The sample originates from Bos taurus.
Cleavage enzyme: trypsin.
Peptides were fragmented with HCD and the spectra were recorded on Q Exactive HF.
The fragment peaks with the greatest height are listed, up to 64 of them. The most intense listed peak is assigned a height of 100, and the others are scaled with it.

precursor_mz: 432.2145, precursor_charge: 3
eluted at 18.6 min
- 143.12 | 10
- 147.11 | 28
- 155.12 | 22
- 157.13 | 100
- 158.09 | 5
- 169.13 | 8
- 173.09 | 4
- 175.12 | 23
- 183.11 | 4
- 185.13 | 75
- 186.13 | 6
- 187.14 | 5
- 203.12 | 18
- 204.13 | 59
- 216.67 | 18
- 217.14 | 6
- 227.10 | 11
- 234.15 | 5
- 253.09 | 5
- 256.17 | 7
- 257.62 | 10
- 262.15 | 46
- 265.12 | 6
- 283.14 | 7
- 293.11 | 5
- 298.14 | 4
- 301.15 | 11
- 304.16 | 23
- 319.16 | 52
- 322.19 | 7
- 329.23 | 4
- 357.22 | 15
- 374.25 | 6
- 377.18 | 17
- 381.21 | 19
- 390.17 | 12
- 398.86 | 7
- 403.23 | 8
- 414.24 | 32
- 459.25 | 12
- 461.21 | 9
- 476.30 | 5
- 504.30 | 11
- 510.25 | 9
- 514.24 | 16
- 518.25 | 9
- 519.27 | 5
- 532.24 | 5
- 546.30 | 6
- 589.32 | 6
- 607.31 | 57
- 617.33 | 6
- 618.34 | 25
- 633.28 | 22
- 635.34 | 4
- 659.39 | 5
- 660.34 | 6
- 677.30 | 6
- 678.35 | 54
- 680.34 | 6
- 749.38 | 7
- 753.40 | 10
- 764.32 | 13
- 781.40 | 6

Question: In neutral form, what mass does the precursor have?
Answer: 1293.622 Da [(m/z − 1.00728) × 3].

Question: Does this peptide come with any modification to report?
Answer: No reportable modification.

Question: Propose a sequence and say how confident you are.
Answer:
1) RSLFNYHDSR	almost certain

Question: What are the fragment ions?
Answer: [(175.12, "y1 +R"), (262.15, "y2 +S"), (377.18, "y3 +D"), (514.24, "y4 +H"), (257.62, "y4(2+)"), (677.30, "y5 +Y"), (357.22, "b3 +RSL"), (618.34, "b5 +FN"), (781.40, "b6 +Y"), (158.09, "y1-NH3"), (329.23, "a3"), (753.40, "a6")]
Likely co-fragmented peptide: ALAPEYAK (2+, m/z 431.74): y1 147.11, b2 185.13, b3 256.17, y3 381.21, y4 510.25, y5 607.31, y6 678.35